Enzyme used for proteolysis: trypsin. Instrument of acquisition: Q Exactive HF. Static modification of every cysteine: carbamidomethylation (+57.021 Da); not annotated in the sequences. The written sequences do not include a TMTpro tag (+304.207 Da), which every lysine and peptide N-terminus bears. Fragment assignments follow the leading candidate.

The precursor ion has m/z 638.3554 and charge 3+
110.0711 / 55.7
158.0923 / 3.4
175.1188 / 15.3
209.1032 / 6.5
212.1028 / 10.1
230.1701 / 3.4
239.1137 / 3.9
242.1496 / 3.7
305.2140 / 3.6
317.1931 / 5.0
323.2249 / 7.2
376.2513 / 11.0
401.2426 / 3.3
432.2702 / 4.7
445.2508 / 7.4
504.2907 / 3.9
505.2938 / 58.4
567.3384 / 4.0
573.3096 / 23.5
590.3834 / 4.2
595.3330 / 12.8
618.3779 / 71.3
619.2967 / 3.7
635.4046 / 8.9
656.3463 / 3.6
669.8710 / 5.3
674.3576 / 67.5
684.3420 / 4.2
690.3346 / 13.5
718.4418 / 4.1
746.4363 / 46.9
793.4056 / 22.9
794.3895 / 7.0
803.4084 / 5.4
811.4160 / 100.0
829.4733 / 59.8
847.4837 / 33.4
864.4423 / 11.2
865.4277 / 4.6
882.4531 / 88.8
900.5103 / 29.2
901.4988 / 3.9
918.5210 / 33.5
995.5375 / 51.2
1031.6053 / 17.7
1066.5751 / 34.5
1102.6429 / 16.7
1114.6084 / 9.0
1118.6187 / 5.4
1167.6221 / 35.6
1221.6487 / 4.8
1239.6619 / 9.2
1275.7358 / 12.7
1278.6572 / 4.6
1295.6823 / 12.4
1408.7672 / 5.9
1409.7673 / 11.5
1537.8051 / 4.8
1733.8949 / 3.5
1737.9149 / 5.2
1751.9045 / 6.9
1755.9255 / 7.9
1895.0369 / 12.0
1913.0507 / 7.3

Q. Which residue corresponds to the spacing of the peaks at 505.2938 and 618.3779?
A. The difference is 113.0841, which corresponds to leucine or isoleucine (L/I), residue mass 113.0841.

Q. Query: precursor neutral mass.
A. The m/z less the proton mass (1.00728), all multiplied by 3, is 1912.044 Da.

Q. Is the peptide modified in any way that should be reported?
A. No reportable modification.

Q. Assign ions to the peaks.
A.
  175.1188 y_1
  317.1931 y_3
  445.2508 y_4
  573.3096 y_5
  674.3576 y_6
  811.4160 y_7
  882.4531 y_8
  995.5375 y_9
  1066.5751 y_10
  1167.6221 y_11
  1295.6823 y_12
  1408.7672 y_13
  1537.8051 y_14
  376.2513 b_1
  505.2938 b_2
  618.3779 b_3
  746.4363 b_4
  847.4837 b_5
  918.5210 b_6
  1031.6053 b_7
  1102.6429 b_8
  158.0923 y_1-NH3
  656.3463 y_6-H2O
  793.4056 y_7-H2O
  794.3895 y_7-NH3
  864.4423 y_8-H2O
  865.4277 y_8-NH3
  1278.6572 y_12-NH3
  829.4733 b_5-H2O
  900.5103 b_6-H2O
  901.4988 b_6-NH3
  590.3834 a_3
  718.4418 a_4
  1913.0507 precursor
  209.1032 int(AH)
  239.1137 int(HT)
  242.1496 int(LQ)
  110.0711 H immonium
  305.2140 cleaved tag

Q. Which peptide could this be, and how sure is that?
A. AELQTALAHTQQAAR [secure, 99%]

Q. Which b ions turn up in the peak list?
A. b1, b2, b3, b4, b5, b6, b7 and b8.

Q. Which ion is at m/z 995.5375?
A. mz=995.5375; ion=y_9; description=the last 9 residues (LAHTQQAAR), charge 1+